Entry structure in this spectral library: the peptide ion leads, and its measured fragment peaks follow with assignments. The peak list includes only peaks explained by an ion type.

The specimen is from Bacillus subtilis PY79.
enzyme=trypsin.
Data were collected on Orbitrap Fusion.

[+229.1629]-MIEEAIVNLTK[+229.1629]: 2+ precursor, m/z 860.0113
* [230.170, 100] <tag ion>
* [333.216, 11] <a1>
* [361.211, 23] <b1>
* [376.277, 39] <y1>
* [474.296, 10] <b2>
* [477.325, 10] <y2>
* [590.410, 5] <y3>
* [603.339, 14] <b3>
* [704.387, 7] <a4>
* [704.453, 14] <y4>
* [732.382, 26] <b4>
* [775.422, 9] <a5>
* [803.419, 41] <b5>
* [803.523, 14] <y5>
* [916.504, 21] <b6>
* [1015.572, 14] <b7>
* [1129.611, 8] <b8>
P(correct): 0.99